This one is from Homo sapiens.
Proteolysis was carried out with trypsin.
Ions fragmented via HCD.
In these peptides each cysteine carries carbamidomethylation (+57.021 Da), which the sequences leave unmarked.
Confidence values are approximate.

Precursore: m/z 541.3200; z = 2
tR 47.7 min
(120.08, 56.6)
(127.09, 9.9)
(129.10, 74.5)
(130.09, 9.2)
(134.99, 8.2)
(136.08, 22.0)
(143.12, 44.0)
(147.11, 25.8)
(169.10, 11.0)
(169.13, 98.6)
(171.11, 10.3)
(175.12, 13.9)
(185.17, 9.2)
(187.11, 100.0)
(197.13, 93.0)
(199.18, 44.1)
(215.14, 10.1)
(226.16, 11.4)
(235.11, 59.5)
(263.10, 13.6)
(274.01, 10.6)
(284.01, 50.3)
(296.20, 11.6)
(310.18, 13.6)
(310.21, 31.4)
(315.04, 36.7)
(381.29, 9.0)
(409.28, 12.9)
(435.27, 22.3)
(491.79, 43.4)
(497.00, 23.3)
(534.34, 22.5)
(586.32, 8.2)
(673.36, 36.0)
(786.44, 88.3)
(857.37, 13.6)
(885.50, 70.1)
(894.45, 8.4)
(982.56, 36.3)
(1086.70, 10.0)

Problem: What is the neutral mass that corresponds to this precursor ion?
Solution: The value is 1080.625 Da, the product of (m/z − 1.00728) and 2.

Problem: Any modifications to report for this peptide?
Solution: No.

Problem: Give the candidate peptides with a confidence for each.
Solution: VPVLSYLYK, 99%

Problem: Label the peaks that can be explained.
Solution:
a2: 169.13
b2: 197.13
y6: 786.44
y1-H2O: 129.10
y7: 885.50
y8 2+: 491.79
y8: 982.56
y5: 673.36
int. PVL: 310.21
y1: 147.11
imm Y: 136.08
y2: 310.18
b4: 409.28
b3: 296.20
y1-NH3: 130.09
a4: 381.29
y4: 586.32

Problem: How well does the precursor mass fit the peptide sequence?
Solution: Theory gives m/z 541.3182; the error is then +3.2 ppm.

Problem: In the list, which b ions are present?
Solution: b2, b3 and b4.

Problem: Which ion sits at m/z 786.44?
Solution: mz=786.44; ion=y6; description=the last 6 residues (LSYLYK), charge 1+

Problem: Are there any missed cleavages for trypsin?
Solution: None.